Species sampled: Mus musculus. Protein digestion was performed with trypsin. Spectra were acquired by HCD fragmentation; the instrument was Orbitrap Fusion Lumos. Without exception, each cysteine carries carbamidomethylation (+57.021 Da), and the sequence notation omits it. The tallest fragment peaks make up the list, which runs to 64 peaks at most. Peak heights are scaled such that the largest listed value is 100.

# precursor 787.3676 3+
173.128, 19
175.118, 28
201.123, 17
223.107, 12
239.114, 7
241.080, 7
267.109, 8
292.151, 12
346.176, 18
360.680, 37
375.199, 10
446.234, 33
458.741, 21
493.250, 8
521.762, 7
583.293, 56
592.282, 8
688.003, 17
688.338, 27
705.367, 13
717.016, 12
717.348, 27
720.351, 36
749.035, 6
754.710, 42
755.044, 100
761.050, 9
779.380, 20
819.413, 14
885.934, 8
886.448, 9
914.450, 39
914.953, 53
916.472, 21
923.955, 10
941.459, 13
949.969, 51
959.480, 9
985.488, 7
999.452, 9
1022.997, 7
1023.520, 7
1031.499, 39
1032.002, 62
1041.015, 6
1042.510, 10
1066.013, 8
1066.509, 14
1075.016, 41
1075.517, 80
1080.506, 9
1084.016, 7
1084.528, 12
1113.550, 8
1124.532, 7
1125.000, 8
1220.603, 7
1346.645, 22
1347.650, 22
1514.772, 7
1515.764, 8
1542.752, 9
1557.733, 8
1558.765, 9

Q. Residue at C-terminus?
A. R, that is, arginine.

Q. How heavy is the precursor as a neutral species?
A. Applying (m/z − 1.00728) × 3 yields 2359.081 Da.

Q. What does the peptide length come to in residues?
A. Its length is 22 residues.

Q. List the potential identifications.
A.
1. LSYAGGRPPSYAGS[Phospho]PVHHAAER (0.99)

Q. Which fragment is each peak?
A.
  755.044 precursor-98^3+ M+1
  1075.517 y21-98^2+ M+1
  1032.002 y20-98^2+ M+1
  583.293 y5
  914.953 y18-98^2+ M+1
  949.969 y19-98^2+
  754.710 precursor-98^3+
  1075.016 y21-98^2+
  1031.499 y20-98^2+
  914.450 y18-98^2+
  360.680 y6^2+
  720.351 y6
  446.234 y4
  175.118 y1
  688.338 b7-17
  1347.650 b14-98 M+1
  1346.645 b14-98
  458.741 y8^2+
  916.472 y8
  779.380 y15-98^2+
  173.128 a2
  346.176 b3-18
  201.123 b2
  819.413 y7
  705.367 b7
  292.151 y5^2+
  1042.510 y10-98
  375.199 y3
  885.934 y17-98^2+
  1113.550 y11-98
  493.250 y9-98^2+
  985.488 y9-98
  521.762 y10-98^2+
  1220.603 b12